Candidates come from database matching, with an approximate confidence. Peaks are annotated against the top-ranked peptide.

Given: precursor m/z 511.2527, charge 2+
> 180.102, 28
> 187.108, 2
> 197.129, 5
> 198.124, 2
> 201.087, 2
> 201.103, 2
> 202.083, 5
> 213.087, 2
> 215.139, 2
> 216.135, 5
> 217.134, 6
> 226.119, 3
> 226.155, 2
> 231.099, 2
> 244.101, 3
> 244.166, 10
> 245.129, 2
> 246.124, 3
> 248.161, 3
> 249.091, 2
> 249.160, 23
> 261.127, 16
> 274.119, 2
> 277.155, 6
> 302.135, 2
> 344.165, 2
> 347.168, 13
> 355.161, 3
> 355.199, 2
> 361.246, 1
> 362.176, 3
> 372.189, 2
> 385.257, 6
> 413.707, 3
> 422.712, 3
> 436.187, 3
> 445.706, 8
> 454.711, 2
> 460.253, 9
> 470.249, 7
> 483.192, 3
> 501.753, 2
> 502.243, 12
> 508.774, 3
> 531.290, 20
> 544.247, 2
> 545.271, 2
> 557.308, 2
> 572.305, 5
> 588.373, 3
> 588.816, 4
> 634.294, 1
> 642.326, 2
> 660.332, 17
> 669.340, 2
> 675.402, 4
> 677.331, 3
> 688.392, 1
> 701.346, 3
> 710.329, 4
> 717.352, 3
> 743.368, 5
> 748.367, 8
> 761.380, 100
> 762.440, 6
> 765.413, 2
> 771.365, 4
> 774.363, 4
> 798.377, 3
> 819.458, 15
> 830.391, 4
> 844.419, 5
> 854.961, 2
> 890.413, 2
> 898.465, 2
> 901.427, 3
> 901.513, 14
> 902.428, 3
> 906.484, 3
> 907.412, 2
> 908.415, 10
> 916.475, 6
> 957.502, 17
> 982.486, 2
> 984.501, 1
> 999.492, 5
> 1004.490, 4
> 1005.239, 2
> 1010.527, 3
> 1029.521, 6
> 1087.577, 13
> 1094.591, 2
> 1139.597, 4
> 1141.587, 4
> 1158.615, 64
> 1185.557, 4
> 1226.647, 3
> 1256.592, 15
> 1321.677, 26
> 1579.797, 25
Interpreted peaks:
| m/z | ion |
|---|---|
| 197.129 | b2-CH4SO |
| 261.127 | b2 |
| 302.135 | int. TEA |
| 344.165 | b3-H2O |
| 347.168 | y3 |
| 362.176 | b3 |
| 372.189 | y7-H2O²⁺ |
| 422.712 | y8-CH4SO²⁺ |
| 445.706 | y8-H2O²⁺ |
| 454.711 | y8²⁺ |
| 460.253 | y4 |
| 502.243 | precursor-H2O²⁺ |
| 531.290 | y5 |
| 544.247 | b5-H2O |
| 642.326 | y6-H2O |
| 660.332 | y6 |
| 743.368 | y7-H2O |
| 761.380 | y7 |
| 844.419 | y8-CH4SO |
| 890.413 | y8-H2O |
| 908.415 | y8 |
Top candidate: LM[Oxidation]TEAIGDR
Conf.: 99%
Modifications: oxidation on M2
Molecular formula: C41H72N12O16S
Monoisotopic mass: 1020.4910 Da
Mass error: -0.1 ppm
Matched intensity: 34%
Cleavages seen: 6 of 8
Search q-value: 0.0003
Protein match: GMP synthase [glutamine-hydrolyzing] (GUA1, P38625)
Protein positions: 242-250
Order taken from the database: G7-R9

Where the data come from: Material from Saccharomyces cerevisiae was analysed. Experimental condition: material: affinity pull-down eluate. The sample was digested using trypsin. Instrument of acquisition: Orbitrap Fusion Lumos. Multiply charged fragments may be listed at their singly charged m/z, since the data were charge-deconvoluted.